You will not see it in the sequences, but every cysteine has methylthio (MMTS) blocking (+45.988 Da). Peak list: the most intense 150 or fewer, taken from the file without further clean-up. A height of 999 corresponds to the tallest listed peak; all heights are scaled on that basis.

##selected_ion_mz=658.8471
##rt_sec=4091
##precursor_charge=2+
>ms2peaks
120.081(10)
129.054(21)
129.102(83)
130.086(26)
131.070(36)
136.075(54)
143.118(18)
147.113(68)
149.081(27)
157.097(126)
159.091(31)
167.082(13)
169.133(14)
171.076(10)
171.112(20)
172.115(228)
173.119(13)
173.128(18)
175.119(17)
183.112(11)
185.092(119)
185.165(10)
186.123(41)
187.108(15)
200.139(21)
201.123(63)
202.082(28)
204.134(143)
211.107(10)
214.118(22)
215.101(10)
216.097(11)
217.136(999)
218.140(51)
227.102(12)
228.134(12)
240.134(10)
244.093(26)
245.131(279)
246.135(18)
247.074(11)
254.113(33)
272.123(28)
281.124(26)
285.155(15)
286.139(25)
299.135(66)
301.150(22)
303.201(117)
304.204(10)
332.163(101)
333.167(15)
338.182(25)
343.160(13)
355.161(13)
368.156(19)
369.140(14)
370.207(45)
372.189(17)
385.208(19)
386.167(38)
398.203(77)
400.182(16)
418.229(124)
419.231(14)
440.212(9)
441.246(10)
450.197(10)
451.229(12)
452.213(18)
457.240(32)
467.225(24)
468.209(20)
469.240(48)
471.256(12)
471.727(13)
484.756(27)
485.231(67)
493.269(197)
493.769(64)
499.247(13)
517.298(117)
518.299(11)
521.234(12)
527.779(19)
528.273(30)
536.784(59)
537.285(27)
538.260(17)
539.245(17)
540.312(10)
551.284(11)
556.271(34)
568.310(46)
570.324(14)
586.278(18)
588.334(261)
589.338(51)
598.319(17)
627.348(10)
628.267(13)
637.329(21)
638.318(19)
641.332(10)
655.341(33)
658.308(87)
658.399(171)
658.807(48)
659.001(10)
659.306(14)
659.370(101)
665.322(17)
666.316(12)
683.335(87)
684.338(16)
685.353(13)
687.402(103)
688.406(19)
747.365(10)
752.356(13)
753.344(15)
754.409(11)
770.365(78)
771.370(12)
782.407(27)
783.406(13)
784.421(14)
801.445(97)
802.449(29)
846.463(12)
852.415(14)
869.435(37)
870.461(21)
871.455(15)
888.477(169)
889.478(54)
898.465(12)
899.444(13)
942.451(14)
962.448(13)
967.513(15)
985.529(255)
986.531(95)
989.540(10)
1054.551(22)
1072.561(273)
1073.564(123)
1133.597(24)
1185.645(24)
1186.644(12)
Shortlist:
1. MISPSNVAVDVGK: almost certain
Modifications: none
Elemental formula: C56H97N15O19S
Precursor mass error: -0.7 ppm
Backbone bonds with an ion: 12 of 12
Peak identities: 129.10 = y1-H2O | 130.09 = y1-NH3 | 143.12 = internal VA-CO | 147.11 = y1 | 157.10 = internal VG | 167.08 = internal SP-H2O | 171.11 = internal VA | 173.13 = internal IS-CO | 183.11 = internal IS-H2O | 185.09 = internal SP | 186.12 = y2-H2O | 187.11 = y2-NH3 | 201.12 = internal IS | 202.08 = internal SN | 204.13 = y2 | 214.12 = internal NV | 215.10 = internal VD | 217.14 = a2 | 218.14 = a2 13C | 245.13 = b2 | 246.14 = b2 13C | 254.11 = internal SPS-H2O | 272.12 = internal SPS | 281.12 = internal PSN-H2O | 285.16 = internal NVA | 286.14 = internal AVD | 299.14 = internal PSN | 301.15 = internal SNV | 303.20 = y3 | 304.20 = y3 13C | 332.16 = b3 | 333.17 = b3 13C | 372.19 = internal SNVA | 385.21 = internal ISPS | 386.17 = internal SPSN | 398.20 = internal PSNV | 418.23 = y4 | 419.23 = y4 13C | 469.24 = internal PSNVA | 484.76 = y10-NH3 2+ | 493.27 = y10 2+ | 493.77 = y10 2+ 13C | 517.30 = y5 | 518.30 = y5 13C | 527.78 = y11-H2O 2+ | 528.27 = y11-NH3 2+ | 536.78 = y11 2+ | 537.29 = y11 2+ 13C | 568.31 = internal PSNVAV | 570.32 = y6-H2O | 588.33 = y6 | 589.34 = y6 13C | 687.40 = y7 | 688.41 = y7 13C | 784.42 = y8-NH3 | 801.45 = y8 | 802.45 = y8 13C | 870.46 = y9-H2O | 888.48 = y9 | 889.48 = y9 13C | 967.51 = y10-H2O | 985.53 = y10 | 986.53 = y10 13C | 1054.55 = y11-H2O | 1072.56 = y11 | 1073.56 = y11 13C | 1185.65 = y12 | 1186.64 = y12 13C

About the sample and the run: This one is from Marchantia polymorpha. Protease for the digest: trypsin. Acquired on Orbitrap Exploris 480 with HCD.